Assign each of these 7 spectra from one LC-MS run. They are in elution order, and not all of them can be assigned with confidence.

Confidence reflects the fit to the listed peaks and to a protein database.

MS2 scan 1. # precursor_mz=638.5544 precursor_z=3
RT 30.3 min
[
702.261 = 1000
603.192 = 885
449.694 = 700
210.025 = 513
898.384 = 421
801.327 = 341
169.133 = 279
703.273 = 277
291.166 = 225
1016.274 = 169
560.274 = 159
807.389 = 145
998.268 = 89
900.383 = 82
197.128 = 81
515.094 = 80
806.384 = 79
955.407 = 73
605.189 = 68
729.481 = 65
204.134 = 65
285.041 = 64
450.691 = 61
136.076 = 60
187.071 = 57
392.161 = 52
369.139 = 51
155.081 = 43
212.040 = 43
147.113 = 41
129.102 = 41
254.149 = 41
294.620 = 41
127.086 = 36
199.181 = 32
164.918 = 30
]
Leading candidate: not identified
Observed mass: 1912.641 Da

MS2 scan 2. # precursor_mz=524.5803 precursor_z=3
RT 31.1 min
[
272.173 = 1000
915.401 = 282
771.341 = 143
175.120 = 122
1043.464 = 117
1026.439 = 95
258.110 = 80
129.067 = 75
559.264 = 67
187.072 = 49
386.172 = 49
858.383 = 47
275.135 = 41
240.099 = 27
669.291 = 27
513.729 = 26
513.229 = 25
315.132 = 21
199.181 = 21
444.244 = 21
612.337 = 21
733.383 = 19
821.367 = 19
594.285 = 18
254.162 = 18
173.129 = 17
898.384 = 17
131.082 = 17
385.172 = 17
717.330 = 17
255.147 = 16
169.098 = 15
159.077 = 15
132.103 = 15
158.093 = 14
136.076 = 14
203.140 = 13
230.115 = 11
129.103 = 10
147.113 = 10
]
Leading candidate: not identified
Observed mass: 1570.719 Da

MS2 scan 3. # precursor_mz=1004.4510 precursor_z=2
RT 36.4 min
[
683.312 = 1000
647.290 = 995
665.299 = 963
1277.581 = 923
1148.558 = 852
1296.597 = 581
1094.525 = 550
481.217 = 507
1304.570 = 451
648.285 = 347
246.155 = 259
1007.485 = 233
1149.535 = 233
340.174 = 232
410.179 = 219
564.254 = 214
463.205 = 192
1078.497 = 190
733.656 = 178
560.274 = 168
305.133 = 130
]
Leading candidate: no confident match
Observed mass: 2006.887 Da

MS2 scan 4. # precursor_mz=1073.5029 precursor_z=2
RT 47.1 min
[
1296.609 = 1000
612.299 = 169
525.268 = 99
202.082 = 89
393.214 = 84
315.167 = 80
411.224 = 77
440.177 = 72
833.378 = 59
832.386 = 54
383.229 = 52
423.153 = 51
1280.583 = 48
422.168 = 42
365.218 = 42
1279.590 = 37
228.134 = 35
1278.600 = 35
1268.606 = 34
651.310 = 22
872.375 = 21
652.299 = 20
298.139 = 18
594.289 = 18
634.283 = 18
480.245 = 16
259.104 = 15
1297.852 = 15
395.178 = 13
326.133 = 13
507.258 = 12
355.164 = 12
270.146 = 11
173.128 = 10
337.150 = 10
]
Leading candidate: not identified
Observed mass: 2144.991 Da

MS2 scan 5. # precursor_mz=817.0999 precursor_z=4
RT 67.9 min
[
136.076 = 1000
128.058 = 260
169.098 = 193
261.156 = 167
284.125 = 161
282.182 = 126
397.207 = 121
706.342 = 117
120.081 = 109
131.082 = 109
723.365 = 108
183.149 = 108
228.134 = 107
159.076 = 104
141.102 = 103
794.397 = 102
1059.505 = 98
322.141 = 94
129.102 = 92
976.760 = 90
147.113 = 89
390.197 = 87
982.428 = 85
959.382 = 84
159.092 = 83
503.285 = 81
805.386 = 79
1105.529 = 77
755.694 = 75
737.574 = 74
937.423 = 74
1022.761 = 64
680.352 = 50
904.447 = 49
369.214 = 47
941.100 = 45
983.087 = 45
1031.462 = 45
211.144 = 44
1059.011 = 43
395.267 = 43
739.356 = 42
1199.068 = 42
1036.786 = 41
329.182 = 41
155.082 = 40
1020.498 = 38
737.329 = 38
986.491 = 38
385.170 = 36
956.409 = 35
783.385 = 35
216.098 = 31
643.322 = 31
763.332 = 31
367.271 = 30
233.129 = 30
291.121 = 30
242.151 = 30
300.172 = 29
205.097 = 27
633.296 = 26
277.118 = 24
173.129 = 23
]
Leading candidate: no peptide assigned
Observed mass: 3264.370 Da

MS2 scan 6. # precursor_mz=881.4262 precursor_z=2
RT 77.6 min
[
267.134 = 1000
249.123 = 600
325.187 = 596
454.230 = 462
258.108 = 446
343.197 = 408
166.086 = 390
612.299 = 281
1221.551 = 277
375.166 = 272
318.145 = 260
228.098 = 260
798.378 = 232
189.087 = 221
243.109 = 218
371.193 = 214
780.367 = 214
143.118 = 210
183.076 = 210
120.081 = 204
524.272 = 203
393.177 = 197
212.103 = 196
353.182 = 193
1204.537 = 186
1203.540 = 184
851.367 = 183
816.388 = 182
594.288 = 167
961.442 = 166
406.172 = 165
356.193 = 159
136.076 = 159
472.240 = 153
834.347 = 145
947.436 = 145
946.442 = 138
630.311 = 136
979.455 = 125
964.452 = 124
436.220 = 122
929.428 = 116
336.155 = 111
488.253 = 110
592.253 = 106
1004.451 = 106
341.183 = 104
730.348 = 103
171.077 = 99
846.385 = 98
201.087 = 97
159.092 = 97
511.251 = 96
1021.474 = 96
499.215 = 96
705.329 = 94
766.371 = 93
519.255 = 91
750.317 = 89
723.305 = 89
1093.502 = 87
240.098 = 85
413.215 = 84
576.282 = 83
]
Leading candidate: no reliable match
Observed mass: 1760.838 Da

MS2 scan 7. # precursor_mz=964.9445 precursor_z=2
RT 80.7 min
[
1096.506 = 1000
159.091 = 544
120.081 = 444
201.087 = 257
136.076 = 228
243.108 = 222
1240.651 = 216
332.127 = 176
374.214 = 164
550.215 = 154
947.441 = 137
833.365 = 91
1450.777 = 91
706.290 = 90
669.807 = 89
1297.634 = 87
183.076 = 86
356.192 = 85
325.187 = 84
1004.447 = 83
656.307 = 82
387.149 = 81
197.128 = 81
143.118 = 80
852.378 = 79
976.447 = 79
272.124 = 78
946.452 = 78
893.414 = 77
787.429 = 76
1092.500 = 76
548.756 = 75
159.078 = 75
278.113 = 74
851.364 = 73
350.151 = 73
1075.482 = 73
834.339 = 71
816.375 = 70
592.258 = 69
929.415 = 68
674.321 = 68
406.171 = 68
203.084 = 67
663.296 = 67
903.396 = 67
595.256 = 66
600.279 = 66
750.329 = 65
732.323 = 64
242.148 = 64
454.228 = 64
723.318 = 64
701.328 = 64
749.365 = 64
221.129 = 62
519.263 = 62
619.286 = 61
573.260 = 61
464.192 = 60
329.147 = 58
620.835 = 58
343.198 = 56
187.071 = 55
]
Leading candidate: none found
Observed mass: 1927.874 Da

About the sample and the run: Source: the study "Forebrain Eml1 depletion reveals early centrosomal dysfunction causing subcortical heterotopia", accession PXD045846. The sample comes from Mus musculus. The study maps the proximity interactome of EML1, a gene linked to subcortical heterotopia, and how it changes with the heterotopia-associated T243A mutation. Neuro2A cells expressing BioID-tagged wild-type EML1 or EML1 T243A, or untransfected control cells, were labelled with biotin, and biotinylated proteins were enriched on streptavidin and identified by LC-MS/MS in three independent sets. The sample was digested using trypsin. The instrument was Q Exactive, and the fragmentation method was HCD.